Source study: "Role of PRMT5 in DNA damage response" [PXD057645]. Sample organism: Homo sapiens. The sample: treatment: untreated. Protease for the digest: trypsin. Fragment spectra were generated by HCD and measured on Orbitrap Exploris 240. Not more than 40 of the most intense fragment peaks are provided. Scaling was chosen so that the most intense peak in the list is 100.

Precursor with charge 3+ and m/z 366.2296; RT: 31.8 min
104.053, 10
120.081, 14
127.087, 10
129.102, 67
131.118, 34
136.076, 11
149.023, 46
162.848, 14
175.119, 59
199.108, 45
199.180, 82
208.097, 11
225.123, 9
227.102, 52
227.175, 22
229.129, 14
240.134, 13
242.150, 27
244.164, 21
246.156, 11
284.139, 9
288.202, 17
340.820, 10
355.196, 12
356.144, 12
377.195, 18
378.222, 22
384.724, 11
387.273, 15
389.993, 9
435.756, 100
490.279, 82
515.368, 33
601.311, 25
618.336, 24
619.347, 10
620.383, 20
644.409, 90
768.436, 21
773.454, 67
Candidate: ILPEEKVLR
Certainty: 0.99
Formula: C50H89N13O14
Mass error: +1.6 ppm
Intensity explained: 52%
Protein's organism: Homo sapiens
Interpreted peaks: 175.119 y1, 199.108 internal PE-CO, 199.180 a2, 227.102 internal PE, 227.175 b2, 288.202 y2, 356.144 internal PEE, 378.222 y6-H2O^2, 387.273 y3, 435.756 y7^2, 515.368 y4, 644.409 y5, 773.454 y6